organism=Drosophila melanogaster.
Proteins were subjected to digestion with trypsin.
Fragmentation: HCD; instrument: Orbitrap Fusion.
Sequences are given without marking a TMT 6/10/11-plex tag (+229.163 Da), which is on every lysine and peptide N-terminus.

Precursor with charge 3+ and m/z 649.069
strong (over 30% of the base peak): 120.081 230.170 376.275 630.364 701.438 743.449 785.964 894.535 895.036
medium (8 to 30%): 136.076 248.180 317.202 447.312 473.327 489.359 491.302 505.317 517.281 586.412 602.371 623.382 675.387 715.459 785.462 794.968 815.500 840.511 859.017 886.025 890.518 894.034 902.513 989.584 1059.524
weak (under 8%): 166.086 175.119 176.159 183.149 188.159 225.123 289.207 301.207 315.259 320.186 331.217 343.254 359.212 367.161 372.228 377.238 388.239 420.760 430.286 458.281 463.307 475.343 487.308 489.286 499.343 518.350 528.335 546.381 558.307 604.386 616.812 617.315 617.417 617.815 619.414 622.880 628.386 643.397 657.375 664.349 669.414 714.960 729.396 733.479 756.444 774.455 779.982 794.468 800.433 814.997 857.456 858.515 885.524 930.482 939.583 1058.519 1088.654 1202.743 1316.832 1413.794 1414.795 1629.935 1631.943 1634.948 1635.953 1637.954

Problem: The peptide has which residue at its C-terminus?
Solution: K, lysine.

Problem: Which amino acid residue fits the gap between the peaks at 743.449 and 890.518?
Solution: Here the gap is 147.069, a match for phenylalanine (F) with its residue mass of 147.068.

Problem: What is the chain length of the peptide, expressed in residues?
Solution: A total of 13 residues.

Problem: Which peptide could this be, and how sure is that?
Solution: SAEILFVVRPIDK
Certainty: near certain, 99%
Not ruled out: n/a

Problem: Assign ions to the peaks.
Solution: immonium F (120.081), whole tag (230.170), a(1)+ (289.207), b(1)+ (317.202), y(1)+ (376.275), b(2)+ (388.239), y(5)-NH3++ (420.760), a(3)+ (489.286), y(2)+ (491.302), b(3)+ (517.281), a(4)+ (602.371), y(3)+ (604.386), b(9)++ (622.880), b(4)+ (630.364), precursor-NH3+++ (643.397), y(4)+ (701.438), y(10)++ (714.960), y(10)++ 13C (715.459), b(5)+ (743.449), b(12)++ (785.462), y(12)++ (814.997), y(12)++ 13C (815.500), y(5)-NH3+ (840.511), b(6)+ (890.518), y(6)-NH3+ (939.583), b(7)+ (989.584), b(8)+ (1088.654), y(8)+ (1202.743)

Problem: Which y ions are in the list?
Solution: y1, y2, y3, y4, y8, y10 and y12.

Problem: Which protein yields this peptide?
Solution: Transcription initiation factor IIE subunit beta (TfIIEbeta, O96881), residues 181 to 193.

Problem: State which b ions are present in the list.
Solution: b1, b2, b3, b4, b5, b6, b7, b8, b9 and b12.

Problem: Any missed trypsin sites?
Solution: None.